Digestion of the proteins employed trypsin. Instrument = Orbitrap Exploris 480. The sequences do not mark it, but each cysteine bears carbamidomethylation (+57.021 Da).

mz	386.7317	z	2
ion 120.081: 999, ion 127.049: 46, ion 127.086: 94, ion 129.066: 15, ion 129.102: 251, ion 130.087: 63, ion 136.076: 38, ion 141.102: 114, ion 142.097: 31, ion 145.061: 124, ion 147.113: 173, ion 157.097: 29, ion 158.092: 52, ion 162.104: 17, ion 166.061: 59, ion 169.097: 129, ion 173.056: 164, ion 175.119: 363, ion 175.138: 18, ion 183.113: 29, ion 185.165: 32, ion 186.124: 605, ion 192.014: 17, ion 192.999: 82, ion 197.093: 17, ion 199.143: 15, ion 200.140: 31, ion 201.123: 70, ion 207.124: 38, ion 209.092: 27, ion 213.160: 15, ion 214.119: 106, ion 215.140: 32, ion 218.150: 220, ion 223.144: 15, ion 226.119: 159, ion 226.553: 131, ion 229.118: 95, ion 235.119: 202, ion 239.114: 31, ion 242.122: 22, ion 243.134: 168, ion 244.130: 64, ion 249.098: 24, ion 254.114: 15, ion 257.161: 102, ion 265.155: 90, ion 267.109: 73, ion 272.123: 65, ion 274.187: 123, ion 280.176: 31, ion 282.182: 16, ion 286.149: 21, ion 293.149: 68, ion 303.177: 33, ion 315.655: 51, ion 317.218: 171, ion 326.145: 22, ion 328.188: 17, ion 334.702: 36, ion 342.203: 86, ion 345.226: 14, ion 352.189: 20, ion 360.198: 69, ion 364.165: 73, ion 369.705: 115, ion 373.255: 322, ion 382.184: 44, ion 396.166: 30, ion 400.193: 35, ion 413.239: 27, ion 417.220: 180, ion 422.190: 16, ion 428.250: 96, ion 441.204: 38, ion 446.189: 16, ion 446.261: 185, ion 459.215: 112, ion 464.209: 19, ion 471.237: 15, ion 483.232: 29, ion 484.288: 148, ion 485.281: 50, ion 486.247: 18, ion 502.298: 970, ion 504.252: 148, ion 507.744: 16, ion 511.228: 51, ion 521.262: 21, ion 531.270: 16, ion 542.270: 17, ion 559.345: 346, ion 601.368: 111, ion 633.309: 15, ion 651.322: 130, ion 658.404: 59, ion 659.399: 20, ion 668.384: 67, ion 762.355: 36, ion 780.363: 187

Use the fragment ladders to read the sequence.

The 2+ precursor ion, m/z 386.7317, has neutral mass 771.449 Da.

y ions read from the C-terminal end; the starting point is water plus a proton (19.018):
y1 147.113: +128.095 = K
y2 218.150: +71.037 = A
y3 317.218: +99.068 = V
y4 446.261: +129.043 = E
y5 559.345: +113.084 = L/I
From the last y ion to the intact peptide (MH+): 213.11 = tentatively G + R, or N + V, order unknown

These steps get as far as <gap 213.11>LEVAK, leaving the gaps open. I and L are not distinguished.

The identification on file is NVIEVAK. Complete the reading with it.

213.11 Da is NV, whose residues add up to 213.111.
Calculated mass 771.449 Da; observed 771.449 Da.

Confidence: 99%
What each peak is: 129.102 -> y1-18 | 130.087 -> y1-17 | 147.113 -> y1 | 186.124 -> a2 | 197.093 -> b2-17 | 200.140 -> y2-18 | 201.123 -> y2-17 | 214.119 -> b2 | 218.150 -> y2 | 280.176 -> y5^2 | 317.218 -> y3 | 342.203 -> int(VIE) | 413.239 -> int(IEVA) | 428.250 -> y4-18 | 446.261 -> y4 | 559.345 -> y5
Likely co-fragmented peptide: DGVEVVR [z=2] - 173.056 -> b2 | 175.119 -> y1 | 272.123 -> b3 | 274.187 -> y2 | 373.255 -> y3 | 502.298 -> y4 | 601.368 -> y5